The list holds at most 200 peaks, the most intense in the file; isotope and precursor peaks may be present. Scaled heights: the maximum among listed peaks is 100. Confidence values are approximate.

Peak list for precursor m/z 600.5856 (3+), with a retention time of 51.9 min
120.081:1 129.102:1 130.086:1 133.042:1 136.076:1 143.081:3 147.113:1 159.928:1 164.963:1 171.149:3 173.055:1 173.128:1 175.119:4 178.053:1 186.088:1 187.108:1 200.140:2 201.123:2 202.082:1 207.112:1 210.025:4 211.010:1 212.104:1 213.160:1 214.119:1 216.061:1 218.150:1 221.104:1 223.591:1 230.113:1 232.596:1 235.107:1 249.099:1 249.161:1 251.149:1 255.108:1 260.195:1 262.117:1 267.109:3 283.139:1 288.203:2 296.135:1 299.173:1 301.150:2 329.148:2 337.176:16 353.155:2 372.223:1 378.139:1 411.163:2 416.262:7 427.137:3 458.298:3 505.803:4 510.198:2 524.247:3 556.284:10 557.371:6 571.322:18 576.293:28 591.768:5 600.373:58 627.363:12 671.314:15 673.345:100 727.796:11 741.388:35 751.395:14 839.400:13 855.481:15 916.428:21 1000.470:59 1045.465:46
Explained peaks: 133.04 C(cam) immonium, 175.12 y1, 212.10 NP internal, 216.06 b2, 249.10 EH-H2O internal, 267.11 EH internal, 288.20 y2, 301.15 a3, 329.15 b3, 337.18 y5²⁺, 378.14 b6²⁺, 416.26 y3, 427.14 C(+57.02)EH internal, 510.20 HEEN internal, 576.29 y4, 591.77 y9²⁺, 673.35 y5, 727.80 y11-NH3²⁺, 916.43 y7, 1045.47 y8
First choice: (+43.01)-GDLC(+57.02)EHEENPC(+57.02)QLR (85%)
Formula: C70H110N24O28S2
Explained intensity: 45%
Bonds covered: 10 of 13
Protein match: Basement membrane-specific heparan sulfate proteoglycan core protein (HSPG2, P98160)
Species: Homo sapiens
Neutral mass: 1798.735 Da

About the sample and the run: Sample origin: Homo sapiens. Conditions of this sample: clinical group: ovarian cancer metastasis; extract: ECM enrichment, urea solubilization, trypsin digest. Enzymatic digestion was performed using trypsin. For these measurements the instrument was Q Exactive.